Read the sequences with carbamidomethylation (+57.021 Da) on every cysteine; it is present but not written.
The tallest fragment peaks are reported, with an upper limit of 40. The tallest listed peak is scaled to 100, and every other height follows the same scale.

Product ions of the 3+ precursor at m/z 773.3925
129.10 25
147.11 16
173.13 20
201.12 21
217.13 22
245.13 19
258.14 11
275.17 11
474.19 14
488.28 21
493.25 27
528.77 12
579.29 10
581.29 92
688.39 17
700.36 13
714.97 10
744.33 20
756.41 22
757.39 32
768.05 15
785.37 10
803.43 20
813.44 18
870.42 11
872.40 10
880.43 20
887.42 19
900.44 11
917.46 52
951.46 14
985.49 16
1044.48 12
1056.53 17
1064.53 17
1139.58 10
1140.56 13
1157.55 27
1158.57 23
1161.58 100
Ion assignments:
147.11 y1
275.17 y2
488.28 y4
688.39 y6
803.43 y7
917.46 y8
1064.53 y9
1161.58 y10
581.29 y10^2+
201.12 b2
700.36 b7
813.44 b8
985.49 b10
493.25 b10^2+
1056.53 b11
528.77 b11^2+
579.29 b12^2+
129.10 y1-H2O
258.14 y2-NH3
900.44 y8-NH3
1139.58 b12-H2O
1140.56 b12-NH3
173.13 a2
217.13 int. PF-CO
245.13 int. PF
474.19 int. PFND
Likeliest peptide: LSANKGEIGDATPFNDTVNVQK (99%)
Modified residues: none; Elemental formula: C99H160N28O36; Calculated mass: 2317.1550 Da; Mass error: +0.3 ppm; Matched intensity: 72%; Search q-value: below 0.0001; From protein: DNA-directed RNA polymerase II subunit RPB2 (rpb-2, Q10578); Species: Caenorhabditis elegans; Observed mass: 2317.156 Da; Order not fixed by the main ion series: L1-S2, A3-E7, G9-D10, T17-V18, N19-V20

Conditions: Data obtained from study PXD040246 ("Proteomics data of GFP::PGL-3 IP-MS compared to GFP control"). Sample from Caenorhabditis elegans. Protease used: trypsin. Instrument: Orbitrap Exploris 480, HCD.